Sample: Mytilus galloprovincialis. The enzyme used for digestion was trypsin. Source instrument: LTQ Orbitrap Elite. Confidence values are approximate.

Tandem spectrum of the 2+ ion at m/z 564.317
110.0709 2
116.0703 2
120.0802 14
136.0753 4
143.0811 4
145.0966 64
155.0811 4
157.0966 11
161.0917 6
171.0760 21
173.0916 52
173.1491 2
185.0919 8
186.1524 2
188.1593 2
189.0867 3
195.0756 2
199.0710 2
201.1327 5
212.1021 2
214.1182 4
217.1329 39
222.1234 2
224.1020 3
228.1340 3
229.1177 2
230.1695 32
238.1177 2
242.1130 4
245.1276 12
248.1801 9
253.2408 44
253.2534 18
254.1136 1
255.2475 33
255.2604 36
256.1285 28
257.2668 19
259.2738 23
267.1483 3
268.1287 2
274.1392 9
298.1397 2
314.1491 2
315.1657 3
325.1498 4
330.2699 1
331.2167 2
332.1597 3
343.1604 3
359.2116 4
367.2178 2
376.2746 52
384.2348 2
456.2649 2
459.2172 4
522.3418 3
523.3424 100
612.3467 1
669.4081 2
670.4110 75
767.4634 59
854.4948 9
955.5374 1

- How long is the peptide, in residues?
  Residues: 8.

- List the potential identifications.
  TATSPFFK(tmt) (99%)

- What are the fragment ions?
  523.3424 y2+, 670.4110 y3+, 145.0966 a2+, 767.4634 y4+, 173.0916 b2+, 376.2746 y1+, 217.1329 int. PF-CO, 230.1695 cleaved tag, 256.1285 b3-H2O+, 171.0760 int. TS-H2O, 120.0802 Imm-F, 245.1276 int. PF, 157.0966 int. SP-CO, 854.4948 y5+, 274.1392 b3+, 185.0919 int. SP, 161.0917 int. TS-CO, 155.0811 b2-H2O+, 343.1604 b4-H2O+, 189.0867 int. TS, 332.1597 int. SPF, 314.1491 int. SPF-H2O, 384.2348 y4++, 955.5374 y6+